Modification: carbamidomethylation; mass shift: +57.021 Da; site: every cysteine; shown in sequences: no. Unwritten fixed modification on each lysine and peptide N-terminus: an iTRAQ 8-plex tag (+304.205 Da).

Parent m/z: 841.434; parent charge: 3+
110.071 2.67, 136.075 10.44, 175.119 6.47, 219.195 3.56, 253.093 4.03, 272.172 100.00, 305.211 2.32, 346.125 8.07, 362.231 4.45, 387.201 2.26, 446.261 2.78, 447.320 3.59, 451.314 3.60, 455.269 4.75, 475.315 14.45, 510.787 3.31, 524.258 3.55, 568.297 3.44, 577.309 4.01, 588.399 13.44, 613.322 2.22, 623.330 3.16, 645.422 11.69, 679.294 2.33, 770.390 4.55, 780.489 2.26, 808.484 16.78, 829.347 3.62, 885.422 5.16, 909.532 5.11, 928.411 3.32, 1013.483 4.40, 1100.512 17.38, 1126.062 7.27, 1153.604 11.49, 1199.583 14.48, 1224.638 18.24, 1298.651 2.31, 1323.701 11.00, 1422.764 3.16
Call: GILGYTEDAVVSQDFVHDPR
Confidence: confident
Runners-up: none
Formula: C105[13C]7H172N29[15N]O36
Backbone bonds with an ion: 18 of 19
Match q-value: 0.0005
Species: Phaeodactylum tricornutum
Measured neutral mass: 2521.280 Da
Order not shown by the fragments: E7-D8
Ions assigned: 110.071 H immonium, 136.075 Y immonium, 175.119 y1, 253.093 int(HD), 272.172 y2, 305.211 cleaved tag, 346.125 int(TED), 362.231 b1, 387.201 y3, 447.320 a2, 475.315 b2, 524.258 y4, 588.399 b3, 623.330 y5, 645.422 b4, 770.390 y6, 780.489 a5, 808.484 b5, 885.422 y7, 909.532 b6, 1013.483 y8, 1100.512 y9, 1126.062 b18²⁺, 1153.604 b8, 1199.583 y10, 1224.638 b9, 1298.651 y11, 1323.701 b10, 1422.764 b11

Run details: The sample was taken from Phaeodactylum tricornutum. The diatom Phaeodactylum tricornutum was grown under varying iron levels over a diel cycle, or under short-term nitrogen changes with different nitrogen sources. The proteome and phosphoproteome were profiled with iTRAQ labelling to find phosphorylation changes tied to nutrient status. Conditions of this sample: material: cells. The proteins had been digested by trypsin. The measurements were made on LTQ Orbitrap Velos.